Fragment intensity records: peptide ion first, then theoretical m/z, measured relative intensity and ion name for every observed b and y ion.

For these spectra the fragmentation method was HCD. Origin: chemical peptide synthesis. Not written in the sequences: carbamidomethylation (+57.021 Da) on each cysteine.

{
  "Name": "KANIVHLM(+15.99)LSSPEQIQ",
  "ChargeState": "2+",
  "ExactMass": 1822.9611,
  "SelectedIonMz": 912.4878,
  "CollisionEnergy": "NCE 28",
  "m_z": [147.0764, 260.1605, 388.2191, 427.2664, 526.3348, 614.3144, 663.3937, 718.8820, 776.4777, 782.9113, 839.4532, 923.5131, 1036.5972, 1123.6293, 1161.5820, 1210.6613],
  "RelativeIntensity": [24, 9, 6, 8, 12, 15, 12, 17, 10, 100, 70, 9, 9, 12, 5, 26],
  "annotation": ["y1", "y2", "y3", "b4", "b5", "y5", "b6", "b13²⁺", "b7", "b14²⁺", "b15²⁺", "b8", "b9", "b10", "y10", "b11"]
}

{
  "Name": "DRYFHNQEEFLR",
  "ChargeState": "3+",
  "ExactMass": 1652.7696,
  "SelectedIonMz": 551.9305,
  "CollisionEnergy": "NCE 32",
  "m_z": [175.1190, 272.1353, 288.2030, 360.1666, 417.1881, 435.1987, 435.2714, 481.2174, 536.7621, 545.7387, 564.3140, 582.2671, 610.2599, 683.7942, 691.8280, 693.3566, 719.3260, 821.4152, 833.3689, 935.4581],
  "RelativeIntensity": [57, 14, 14, 52, 66, 16, 37, 25, 11, 16, 65, 100, 23, 10, 4, 76, 58, 46, 16, 45],
  "annotation": ["y1", "b2", "y2", "b5²⁺", "b6²⁺", "b3", "y3", "b7²⁺", "y8²⁺", "b8²⁺", "y4", "b4", "b9²⁺", "b10²⁺", "y10²⁺", "y5", "b5", "y6", "b6", "y7"]
}

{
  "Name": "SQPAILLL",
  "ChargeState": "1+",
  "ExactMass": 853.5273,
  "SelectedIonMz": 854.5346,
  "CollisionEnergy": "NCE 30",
  "m_z": [216.0979, 245.1860, 313.1506, 358.2700, 384.1878, 471.3541, 497.2718, 610.3559, 639.4440, 723.4399],
  "RelativeIntensity": [91, 13, 13, 4, 100, 4, 71, 61, 57, 18],
  "annotation": ["b2", "y2", "b3", "y3", "b4", "y4", "b5", "b6", "y6", "b7"]
}

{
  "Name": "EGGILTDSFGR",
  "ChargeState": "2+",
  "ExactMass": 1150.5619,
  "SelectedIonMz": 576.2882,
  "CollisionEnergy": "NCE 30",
  "m_z": [175.1190, 187.0713, 232.1404, 244.0928, 357.1768, 379.2088, 398.2034, 466.2408, 581.2678, 682.3155, 795.3995, 908.4836, 965.5051, 1022.5266],
  "RelativeIntensity": [4, 3, 3, 23, 13, 4, 2, 24, 32, 100, 99, 6, 5, 3],
  "annotation": ["y1", "b2", "y2", "b3", "b4", "y3", "y7²⁺", "y4", "y5", "y6", "y7", "y8", "y9", "y10"]
}

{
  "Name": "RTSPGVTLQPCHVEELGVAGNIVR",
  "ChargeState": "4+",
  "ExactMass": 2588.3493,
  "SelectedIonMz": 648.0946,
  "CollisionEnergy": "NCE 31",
  "m_z": [175.1190, 274.1874, 299.6690, 315.1901, 345.1881, 350.1928, 364.7243, 387.2714, 393.2350, 406.7349, 470.7642, 499.2623, 501.3144, 558.3358, 598.3307, 629.3729, 654.3351, 667.8353, 696.8834, 699.3784, 717.3695, 728.4413, 772.7303, 776.8987, 781.8908, 785.4628, 812.4625, 825.4250, 846.4121, 889.4543, 898.5469, 902.9542, 931.4649, 940.5211, 945.9963, 980.9991, 996.5202, 1016.5176, 1027.5895, 1046.0544, 1102.0498, 1156.6321, 1158.5919, 1197.6045, 1255.7004, 1392.7594],
  "RelativeIntensity": [14, 9, 1, 5, 5, 12, 2, 5, 2, 5, 2, 16, 12, 89, 31, 100, 4, 13, 6, 34, 13, 13, 1, 3, 22, 38, 15, 31, 65, 5, 5, 11, 81, 23, 2, 9, 3, 1, 3, 1, 1, 7, 1, 3, 3, 2],
  "annotation": ["y1", "y2", "b6²⁺", "y6²⁺", "b3", "b7²⁺", "y7²⁺", "y3", "y8²⁺", "b8²⁺", "b9²⁺", "b5", "y4", "y5", "b6", "y6", "b18³⁺", "b12²⁺", "y13²⁺", "b7", "b13²⁺", "y7", "b22³⁺", "y14²⁺", "b14²⁺", "y8", "b8", "y15²⁺", "b15²⁺", "y16²⁺", "y9", "b16²⁺", "b17²⁺", "b9", "y17²⁺", "b18²⁺", "y18²⁺", "b19²⁺", "y10", "y19²⁺", "b21²⁺", "y11", "b22²⁺", "b11", "y12", "y13"]
}

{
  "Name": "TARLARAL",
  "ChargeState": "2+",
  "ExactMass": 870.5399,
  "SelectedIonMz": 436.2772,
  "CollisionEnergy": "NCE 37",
  "m_z": [132.1019, 173.0921, 203.1390, 257.1608, 329.1932, 335.2114, 359.2401, 370.7299, 385.7534, 430.2773, 442.2773, 513.3143, 543.3613],
  "RelativeIntensity": [70, 41, 24, 8, 27, 49, 16, 11, 13, 86, 15, 27, 100],
  "annotation": ["y1", "b2", "y2", "b5²⁺", "b3", "b6²⁺", "y3", "b7²⁺", "y7²⁺", "y4", "b4", "b5", "y5"]
}